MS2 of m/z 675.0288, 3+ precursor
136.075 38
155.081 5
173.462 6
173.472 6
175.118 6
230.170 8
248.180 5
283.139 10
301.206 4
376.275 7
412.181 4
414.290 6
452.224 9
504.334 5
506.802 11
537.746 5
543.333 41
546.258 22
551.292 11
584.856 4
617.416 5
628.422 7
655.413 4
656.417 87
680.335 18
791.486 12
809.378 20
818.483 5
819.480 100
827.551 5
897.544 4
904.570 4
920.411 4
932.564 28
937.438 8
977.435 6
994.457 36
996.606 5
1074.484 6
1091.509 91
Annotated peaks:
175.118	y1 +R
452.224	y3 +YN
551.292	y4 +V
680.335	y5 +E
809.378	y6 +E
937.438	y7 +Q
994.457	y8 +G
1091.509	y9 +P
546.258	y9^2
301.206	b1 +[+229.1629]-A
414.290	b2 +L
543.333	b3 +E
656.417	b4 +I
819.480	b5 +Y
932.564	b6 +L
920.411	y7-NH3
977.435	y8-NH3
1074.484	y9-NH3
537.746	y9-NH3^2
628.422	a4
791.486	a5
904.570	a6
155.081	PG internal
283.139	PGQ internal
412.181	PGQE internal
136.075	imm. Y
230.170	tag ion
Candidate sequences:
* [+229.1629]-ALEIYLPGQEEVYNR, probability 0.99
PTMs: a TMT 6/10/11-plex tag on the N-terminus
Explained intensity: 89%
Backbone bonds with an ion: 13 of 14
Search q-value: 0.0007
Species: Chaetomium thermophilum
Precursor neutral mass: 2022.065 Da
Order not fixed by the main ion series: Y13-N14

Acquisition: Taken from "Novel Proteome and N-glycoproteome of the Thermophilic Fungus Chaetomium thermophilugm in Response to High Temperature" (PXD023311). Sample origin: Thermochaetoides thermophila. Conditions of this sample: strain: CGMCC 3.17990; material: mycelium; medium: CCM medium; time: 3 days growth; temperature: 30, 50 and 55 °C mixed in one TMT set; fraction: 16. The peptides come from proteins digested with trypsin. The measurements used Q Exactive Plus as the mass spectrometer and HCD for fragmentation.